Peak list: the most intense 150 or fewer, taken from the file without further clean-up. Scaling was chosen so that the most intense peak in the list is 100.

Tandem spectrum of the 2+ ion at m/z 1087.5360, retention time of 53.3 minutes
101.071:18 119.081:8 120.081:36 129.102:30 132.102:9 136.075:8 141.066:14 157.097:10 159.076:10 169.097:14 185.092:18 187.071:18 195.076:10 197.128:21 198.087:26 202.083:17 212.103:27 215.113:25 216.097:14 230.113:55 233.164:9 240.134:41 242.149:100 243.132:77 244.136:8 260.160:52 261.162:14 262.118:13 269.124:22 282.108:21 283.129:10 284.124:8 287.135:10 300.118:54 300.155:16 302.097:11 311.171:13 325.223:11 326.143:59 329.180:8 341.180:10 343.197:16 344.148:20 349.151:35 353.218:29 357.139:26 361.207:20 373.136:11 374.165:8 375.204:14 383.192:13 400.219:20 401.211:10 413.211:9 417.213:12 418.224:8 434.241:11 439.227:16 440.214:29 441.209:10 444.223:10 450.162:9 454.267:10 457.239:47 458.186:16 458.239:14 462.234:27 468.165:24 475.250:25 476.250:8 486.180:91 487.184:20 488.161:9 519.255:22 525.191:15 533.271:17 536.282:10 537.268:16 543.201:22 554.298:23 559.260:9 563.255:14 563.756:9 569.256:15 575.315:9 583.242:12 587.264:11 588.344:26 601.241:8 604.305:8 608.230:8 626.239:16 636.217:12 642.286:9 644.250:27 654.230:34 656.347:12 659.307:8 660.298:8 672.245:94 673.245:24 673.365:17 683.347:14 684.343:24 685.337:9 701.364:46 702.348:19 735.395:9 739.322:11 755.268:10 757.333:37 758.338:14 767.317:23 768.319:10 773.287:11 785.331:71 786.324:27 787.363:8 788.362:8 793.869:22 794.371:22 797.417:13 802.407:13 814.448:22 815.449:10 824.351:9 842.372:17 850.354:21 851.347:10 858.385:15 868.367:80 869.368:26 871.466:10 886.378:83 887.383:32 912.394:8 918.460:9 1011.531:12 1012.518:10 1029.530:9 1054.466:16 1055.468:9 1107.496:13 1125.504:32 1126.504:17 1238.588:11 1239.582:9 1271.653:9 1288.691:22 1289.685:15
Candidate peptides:
#1 PSDGEGELTPAALSNFLGGTQL - 99%
PTMs: none | Formula: C94H148N24O35 | Precursor error: +1.6 ppm | Share of listed intensity explained: 64% | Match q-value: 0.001 | Protein match: Keratin-associated protein 5-3-like (LOC103514453, A0A1S3DA26) | Taxon: Diaphorina citri | Precursor neutral mass: 2173.057 Da
Matched peaks: y1 +L (132.10) | y2 +Q (260.16) | y3 +T (361.21) | y4 +G (418.22) | y5 +G (475.25) | y7 +FL (735.40) | y13 (1288.69) | b2 +PS (185.09) | b3 +D (300.12) | b4 +G (357.14) | b5 +E (486.18) | b6 +G (543.20) | b7 +E (672.25) | b8 +L (785.33) | b9 +T (886.38) | b11 +PA (1054.47) | b12 +A (1125.50) | b13 +L (1238.59) | y2-H2O (242.15) | y2-NH3 (243.13) | y3-H2O (343.20) | y4-H2O (400.22) | y5-H2O (457.24) | y9-H2O (918.46) | y13-NH3 (1271.65) | b3-H2O (282.11) | b6-H2O (525.19) | b7-H2O (654.23) | b8-H2O (767.32) | b9-H2O (868.37) | b12-H2O (1107.50) | a2 (157.10) | a5 (458.19) | a7 (644.25) | a8 (757.33) | a9 (858.39) | int GT-H2O (141.07) | int GT (159.08) | int PA (169.10) | int GE (187.07) | int GGT-H2O (198.09) | int SN (202.08) | int TQ-H2O (212.10) | int GGT (216.10) | int TQ (230.11) | int PAA (240.13) | int NF (262.12) | int GTQ-H2O (269.12) | int GTQ (287.14) | int GEL (300.16) | int DGE (302.10) | int LGGT (329.18) | int TPAA (341.18) | int SNF (349.15) | int PAAL (353.22) | int GEGE (373.14) | int NFL (375.20) | int LSNF (462.23) | immonium Q (101.07) | immonium F (120.08) | y2-NH3 isotope (244.14) | y2 isotope (261.16) | y5-H2O isotope (458.24) | y5 isotope (476.25) | b5 isotope (487.18) | b7 isotope (673.25) | a8 isotope (758.34) | b8-H2O isotope (768.32) | b9-H2O isotope (869.37) | b9 isotope (887.38) | b11 isotope (1055.47) | b12 isotope (1126.50) | b13 isotope (1239.58) | y13 isotope (1289.69)

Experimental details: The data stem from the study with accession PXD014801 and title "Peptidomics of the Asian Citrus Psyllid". Sample: Diaphorina citri. The peptides were measured without protease digestion. Spectra from Orbitrap Fusion Lumos.